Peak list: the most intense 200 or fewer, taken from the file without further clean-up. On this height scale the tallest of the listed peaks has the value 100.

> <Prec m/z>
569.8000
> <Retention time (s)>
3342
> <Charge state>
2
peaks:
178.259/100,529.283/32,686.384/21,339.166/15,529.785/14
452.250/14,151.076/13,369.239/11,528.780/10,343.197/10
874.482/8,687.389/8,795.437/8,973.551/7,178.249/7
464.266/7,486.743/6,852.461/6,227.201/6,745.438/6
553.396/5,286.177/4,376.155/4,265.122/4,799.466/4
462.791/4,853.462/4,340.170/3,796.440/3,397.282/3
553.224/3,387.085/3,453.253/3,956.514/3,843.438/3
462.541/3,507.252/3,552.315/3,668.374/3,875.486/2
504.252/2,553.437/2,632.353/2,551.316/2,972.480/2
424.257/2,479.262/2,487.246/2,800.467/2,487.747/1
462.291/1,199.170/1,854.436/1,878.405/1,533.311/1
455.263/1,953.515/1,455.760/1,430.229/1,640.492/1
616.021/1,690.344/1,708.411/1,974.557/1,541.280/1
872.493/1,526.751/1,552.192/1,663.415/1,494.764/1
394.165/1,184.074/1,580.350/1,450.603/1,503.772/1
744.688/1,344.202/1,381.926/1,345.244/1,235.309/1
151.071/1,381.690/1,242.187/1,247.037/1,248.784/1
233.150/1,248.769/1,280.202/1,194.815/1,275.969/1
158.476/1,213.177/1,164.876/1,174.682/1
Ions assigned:
y2	265.122
y3-H2O	376.155
y3	394.165
y4	507.252
b5	632.353
b6	745.438
y7	854.436
b7	874.482
b7 iso1	875.486
b8	973.551
b8 iso1	974.557
Interpretation: QRTFVLEVM(+15.99)
Posterior probability: 90%
Could also be: nothing close
Modified residues: oxidation on M9
Elemental formula: C50H83N13O15S
Precursor mass error: +0.2 ppm
Explained intensity: 9%
Cleavages seen: 5 of 8
Observed mass: 1137.585 Da
Order not shown by the fragments: Q1-R2, T3-V5

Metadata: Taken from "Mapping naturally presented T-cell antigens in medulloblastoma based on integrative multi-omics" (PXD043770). Taxonomy: Homo sapiens. The peptides were not produced by a protease digestion step. Setup: Orbitrap Fusion Lumos, CID.